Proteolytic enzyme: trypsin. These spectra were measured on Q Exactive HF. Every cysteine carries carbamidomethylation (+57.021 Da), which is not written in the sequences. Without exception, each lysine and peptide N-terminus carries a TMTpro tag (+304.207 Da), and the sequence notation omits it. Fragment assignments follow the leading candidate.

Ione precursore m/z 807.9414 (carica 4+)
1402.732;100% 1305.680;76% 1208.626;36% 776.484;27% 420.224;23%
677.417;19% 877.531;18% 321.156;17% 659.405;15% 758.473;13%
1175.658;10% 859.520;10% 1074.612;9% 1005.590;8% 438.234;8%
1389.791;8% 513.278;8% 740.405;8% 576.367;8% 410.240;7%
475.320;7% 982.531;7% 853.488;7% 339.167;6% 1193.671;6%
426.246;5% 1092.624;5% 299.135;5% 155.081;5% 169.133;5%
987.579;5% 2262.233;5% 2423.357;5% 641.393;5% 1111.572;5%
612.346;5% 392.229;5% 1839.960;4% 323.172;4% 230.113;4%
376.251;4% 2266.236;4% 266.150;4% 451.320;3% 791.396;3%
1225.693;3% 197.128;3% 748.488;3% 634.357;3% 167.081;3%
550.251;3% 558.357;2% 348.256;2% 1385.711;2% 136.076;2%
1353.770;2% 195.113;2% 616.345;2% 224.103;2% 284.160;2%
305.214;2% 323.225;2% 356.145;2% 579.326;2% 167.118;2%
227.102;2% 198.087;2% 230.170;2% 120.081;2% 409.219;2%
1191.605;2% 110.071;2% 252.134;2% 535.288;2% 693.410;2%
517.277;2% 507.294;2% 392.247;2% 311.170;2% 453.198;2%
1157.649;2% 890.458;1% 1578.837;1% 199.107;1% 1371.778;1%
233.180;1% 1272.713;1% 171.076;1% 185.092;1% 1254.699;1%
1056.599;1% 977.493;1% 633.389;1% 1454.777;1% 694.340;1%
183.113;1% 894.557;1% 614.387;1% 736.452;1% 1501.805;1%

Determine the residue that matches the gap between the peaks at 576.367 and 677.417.
The two peaks differ by 101.050; this matches threonine (T), residue mass 101.048.

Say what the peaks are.
426.246 [y4], 513.278 [y5], 612.346 [y6], 740.405 [y7], 853.488 [y8], 982.531 [y9], 1111.572 [y10], 1208.626 [y11], 1305.680 [y12], 1402.732 [y13], 1501.805 [y14], 1839.960 [y18], 376.251 [b1], 475.320 [b2], 576.367 [b3], 677.417 [b4], 776.484 [b5], 877.531 [b6], 1005.590 [b7], 1092.624 [b8], 1193.671 [b9], 1389.791 [b11], 409.219 [y4-NH3], 1191.605 [y11-NH3], 1385.711 [y13-NH3], 558.357 [b3-H2O], 659.405 [b4-H2O], 758.473 [b5-H2O], 859.520 [b6-H2O], 987.579 [b7-H2O], 1074.612 [b8-H2O], 1175.658 [b9-H2O], 1272.713 [b10-H2O], 1371.778 [b11-H2O], 348.256 [a1], 748.488 [a5], 155.081 [int. PG], 167.081 [int. PS-H2O], 167.118 [int. PP-CO], 169.133 [int. PV-CO], 185.092 [int. PS], 195.113 [int. PP], 197.128 [int. PV], 199.107 [int. TP], 227.102 [int. PE], 230.113 [int. TQ], 252.134 [int. PGP], 266.150 [int. PSV-H2O], 284.160 [int. PSV], 339.167 [int. PGPS], 356.145 [int. PEE], 438.234 [int. PGPSV], 453.198 [int. PPEE], 535.288 [int. PVPGPS], 550.251 [int. PPPEE], 694.340 [int. PPEELQ], 305.214 [whole tag]

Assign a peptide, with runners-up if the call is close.
1. AVTTVTQSTPVPGPSVPPPEELQVSPGPR (almost certain)

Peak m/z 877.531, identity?
That peak, m/z 877.531, is b6: the first 6 residues (AVTTVT), charge 1+.